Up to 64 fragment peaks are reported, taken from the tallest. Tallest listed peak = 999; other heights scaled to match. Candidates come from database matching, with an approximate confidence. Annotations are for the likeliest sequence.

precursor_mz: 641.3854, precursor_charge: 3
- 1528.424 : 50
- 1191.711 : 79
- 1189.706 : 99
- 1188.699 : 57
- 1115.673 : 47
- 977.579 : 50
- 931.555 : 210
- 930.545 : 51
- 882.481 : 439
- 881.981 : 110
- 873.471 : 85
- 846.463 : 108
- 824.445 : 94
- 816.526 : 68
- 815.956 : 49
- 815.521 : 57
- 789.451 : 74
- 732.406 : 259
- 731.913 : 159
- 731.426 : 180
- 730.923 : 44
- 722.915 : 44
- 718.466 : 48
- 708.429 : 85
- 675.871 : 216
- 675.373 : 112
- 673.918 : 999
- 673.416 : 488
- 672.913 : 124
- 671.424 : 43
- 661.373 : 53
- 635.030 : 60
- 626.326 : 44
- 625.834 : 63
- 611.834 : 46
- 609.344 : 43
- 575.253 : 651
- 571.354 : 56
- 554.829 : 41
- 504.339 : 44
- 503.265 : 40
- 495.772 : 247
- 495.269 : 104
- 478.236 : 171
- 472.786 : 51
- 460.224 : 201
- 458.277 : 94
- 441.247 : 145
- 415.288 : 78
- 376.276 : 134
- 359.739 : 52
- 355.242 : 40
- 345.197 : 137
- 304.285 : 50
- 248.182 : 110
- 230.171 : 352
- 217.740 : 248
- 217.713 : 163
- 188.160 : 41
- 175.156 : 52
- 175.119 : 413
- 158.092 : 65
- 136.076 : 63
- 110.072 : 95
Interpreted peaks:
  376.276 y1 +K(tmt)
  504.339 y2 +Q
  718.466 b2 +(tmt)-K(tmt)M
  359.739 b2²⁺
  815.521 b3 +P
  472.786 b4²⁺ +E
  136.076 imm(Y)
  230.171 intact tag
Proposed peptides:
  (tmt)-K(tmt)MPEYPTLQK(tmt) | fairly confident, 90%
Mods: a TMT 6/10/11-plex tag on the N-terminus, a TMT 6/10/11-plex tag on K1 and a TMT 6/10/11-plex tag on K10 | Theoretical neutral mass: 1921.1315 Da | Mass error: +1.5 ppm | Intensity explained: 9% | Bonds covered: 5 of 9 | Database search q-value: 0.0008 | Source protein: cyclin-dependent kinase (Cdk19, D3ZDM6) | Residues: 272-281 | Species: Rattus norvegicus | Neutral mass: 1921.134 Da

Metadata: The origin of the sample is Rattus norvegicus. Sample conditions: material: adenohypophysis; multiplexed conditions: negative control and GnRH (gonadorelin) treated. Proteins were proteolysed with trypsin. For these measurements the instrument was Q Exactive HF and fragmentation was done by HCD.